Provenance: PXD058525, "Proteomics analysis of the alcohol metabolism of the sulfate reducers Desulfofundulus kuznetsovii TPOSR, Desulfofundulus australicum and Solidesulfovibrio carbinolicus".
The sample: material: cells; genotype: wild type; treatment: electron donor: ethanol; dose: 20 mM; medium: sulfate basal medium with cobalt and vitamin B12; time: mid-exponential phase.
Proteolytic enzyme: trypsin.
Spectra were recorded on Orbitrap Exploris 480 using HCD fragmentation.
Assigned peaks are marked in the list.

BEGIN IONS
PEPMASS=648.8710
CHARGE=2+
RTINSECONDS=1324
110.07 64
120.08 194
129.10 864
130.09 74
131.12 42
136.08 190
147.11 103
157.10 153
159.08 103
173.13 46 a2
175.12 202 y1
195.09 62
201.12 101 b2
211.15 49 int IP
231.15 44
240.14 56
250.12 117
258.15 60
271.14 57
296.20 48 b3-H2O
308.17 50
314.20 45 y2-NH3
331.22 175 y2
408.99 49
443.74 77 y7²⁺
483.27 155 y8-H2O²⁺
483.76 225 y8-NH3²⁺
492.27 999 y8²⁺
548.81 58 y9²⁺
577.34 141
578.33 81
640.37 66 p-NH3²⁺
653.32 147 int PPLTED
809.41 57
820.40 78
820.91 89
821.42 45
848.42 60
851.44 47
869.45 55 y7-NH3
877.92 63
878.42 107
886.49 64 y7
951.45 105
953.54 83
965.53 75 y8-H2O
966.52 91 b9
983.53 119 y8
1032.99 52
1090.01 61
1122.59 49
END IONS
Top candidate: ISIPPLTEDRR, probability 0.98
Molecular formula: C56H97N17O18
Matched intensity: 45%
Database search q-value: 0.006
Protein: Ribosome-recycling factor (frr, A0A4P6HIY7)
Position in protein: 99-109